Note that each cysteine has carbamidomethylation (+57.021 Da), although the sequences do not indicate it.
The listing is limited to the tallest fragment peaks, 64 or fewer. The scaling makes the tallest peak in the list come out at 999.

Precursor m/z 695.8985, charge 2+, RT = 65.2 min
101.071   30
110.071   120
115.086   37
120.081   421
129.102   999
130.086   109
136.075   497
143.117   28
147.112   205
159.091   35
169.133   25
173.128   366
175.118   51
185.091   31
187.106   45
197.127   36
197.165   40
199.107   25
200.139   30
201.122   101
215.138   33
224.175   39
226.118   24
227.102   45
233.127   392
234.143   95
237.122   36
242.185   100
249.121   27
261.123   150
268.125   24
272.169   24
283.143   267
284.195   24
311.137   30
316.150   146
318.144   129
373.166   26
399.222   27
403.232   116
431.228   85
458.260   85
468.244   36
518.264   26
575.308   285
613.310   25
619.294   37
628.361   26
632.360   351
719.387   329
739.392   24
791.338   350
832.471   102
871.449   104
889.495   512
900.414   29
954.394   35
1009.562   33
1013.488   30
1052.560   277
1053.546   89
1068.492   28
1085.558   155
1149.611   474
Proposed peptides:
1. KLPYGISPTSLSK [0.99]
Modified residues: none
Precursor error: -3.1 ppm
Intensity explained: 55%
Backbone bonds with an ion: 8 of 12
Protein match: Peroxisomal membrane protein PEX16 (MEDL_2328, A0A8S3PVE6)
Measured neutral mass: 1389.782 Da
Order not fixed by the main ion series: K1-L2, P8-L11
Fragment annotation:
129.102	y(1)-H2O
889.495	y(9)
136.075	imm Y
1149.611	y(11)
632.360	y(6)
719.387	y(7)
575.308	y(11)++
1052.560	y(10)
147.112	y(1)
318.144	internal-PYG
130.086	y(1)-NH3
832.471	y(8)
242.185	b(2)
234.143	y(2)
431.228	internal-LPYG
224.175	b(2)-H2O
399.222	internal-ISPT
518.264	y(10)-NH3++

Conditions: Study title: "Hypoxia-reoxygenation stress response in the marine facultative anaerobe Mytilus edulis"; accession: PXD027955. Species of origin: Mytilus edulis. Experimental condition: material: digestive gland mitochondria; extract: phosphoprotein enrichment; treatment: normoxic control. Protease: trypsin. MS/MS acquired on Q Exactive.